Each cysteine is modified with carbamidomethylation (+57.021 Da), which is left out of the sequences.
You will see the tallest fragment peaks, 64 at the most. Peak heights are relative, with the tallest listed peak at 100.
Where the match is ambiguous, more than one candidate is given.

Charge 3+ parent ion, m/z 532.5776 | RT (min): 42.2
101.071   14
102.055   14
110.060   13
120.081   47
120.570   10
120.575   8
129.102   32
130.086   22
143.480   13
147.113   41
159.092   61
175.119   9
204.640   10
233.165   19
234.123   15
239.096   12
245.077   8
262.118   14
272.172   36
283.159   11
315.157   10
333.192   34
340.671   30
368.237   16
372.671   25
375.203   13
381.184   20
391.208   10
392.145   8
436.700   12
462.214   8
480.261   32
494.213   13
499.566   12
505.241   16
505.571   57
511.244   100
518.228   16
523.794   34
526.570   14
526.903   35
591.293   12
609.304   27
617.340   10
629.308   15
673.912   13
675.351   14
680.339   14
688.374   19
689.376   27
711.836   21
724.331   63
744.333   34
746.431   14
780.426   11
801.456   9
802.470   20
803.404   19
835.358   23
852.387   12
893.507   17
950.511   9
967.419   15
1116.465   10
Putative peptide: [Acetyl]-MGRIEDQDEFWK [75%]
Neutral mass: 1594.711 Da
Peak annotations:
* 101.071 = Imm-Q
* 102.055 = Imm-E
* 120.081 = Imm-F
* 129.102 = y1-H2O
* 130.086 = y1-NH3
* 147.113 = y1
* 159.092 = Imm-W
* 245.077 = ED internal
* 315.157 = b5²⁺
* 333.192 = y2
* 372.671 = b6²⁺
* 392.145 = DEF internal
* 436.700 = b7²⁺
* 480.261 = y3
* 494.213 = b8²⁺
* 526.570 = prec-H2O³⁺
* 526.903 = prec-NH3³⁺
* 591.293 = y4-H2O
* 609.304 = y4
* 629.308 = b5
* 711.836 = y11²⁺
* 724.331 = y5
* 744.333 = b6
* 835.358 = y6-NH3
* 852.387 = y6
* 967.419 = y7
* 1116.465 = b9

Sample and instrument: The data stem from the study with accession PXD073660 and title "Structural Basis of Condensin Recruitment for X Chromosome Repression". Organism: Caenorhabditis elegans. Recorded for this sample: treatment: BS3 cross-linking; dose: 0.5 mM BS3; extract: in-gel trypsin digest of cross-linked bands. The digestion used trypsin. The mass spectrometer used for acquisition was Orbitrap Ascend.